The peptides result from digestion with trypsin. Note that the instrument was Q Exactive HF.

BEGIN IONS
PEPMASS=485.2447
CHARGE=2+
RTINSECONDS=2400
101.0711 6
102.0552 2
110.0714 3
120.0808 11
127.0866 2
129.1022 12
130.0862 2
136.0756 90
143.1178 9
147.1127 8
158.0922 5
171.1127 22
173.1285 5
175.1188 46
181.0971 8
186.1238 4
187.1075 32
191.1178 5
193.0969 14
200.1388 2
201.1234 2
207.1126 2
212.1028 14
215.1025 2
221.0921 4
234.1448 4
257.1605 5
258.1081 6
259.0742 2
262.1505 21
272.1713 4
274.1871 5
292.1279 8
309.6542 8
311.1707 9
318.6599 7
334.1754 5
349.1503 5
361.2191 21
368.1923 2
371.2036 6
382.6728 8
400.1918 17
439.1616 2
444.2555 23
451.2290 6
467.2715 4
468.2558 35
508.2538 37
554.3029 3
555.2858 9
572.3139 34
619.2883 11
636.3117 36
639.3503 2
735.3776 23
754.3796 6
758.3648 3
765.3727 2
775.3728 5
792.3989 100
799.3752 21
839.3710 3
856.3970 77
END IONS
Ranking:
1) IGYQM(ox)VSR 99%
Monoisotopic mass: 968.4750 Da; Mass error: -0.1 ppm; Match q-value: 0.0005; Observed mass: 968.475 Da
Fragment ions: 792.3989 -> y7-CH4SO | 136.0756 -> immonium Y | 856.3970 -> y7 | 175.1188 -> y1 | 508.2538 -> y4 | 636.3117 -> y5 | 572.3139 -> y5-CH4SO | 187.1075 -> internal VS | 735.3776 -> y6-CH4SO | 444.2555 -> y4-CH4SO | 171.1127 -> b2 | 799.3752 -> y6 | 361.2191 -> y3 | 262.1505 -> y2 | 400.1918 -> y6(2+) | 193.0969 -> internal GY-CO | 619.2883 -> y5-NH3 | 143.1178 -> a2 | 309.6542 -> y5-H2O(2+) | 292.1279 -> internal YQ | 318.6599 -> y5(2+) | 101.0711 -> immonium Q | 158.0922 -> y1-NH3 | 349.1503 -> internal GYQ | 334.1754 -> b3 | 221.0921 -> internal GY | 839.3710 -> y7-NH3 | 439.1616 -> internal YQM(ox) | 368.1923 -> y6-CH4SO(2+)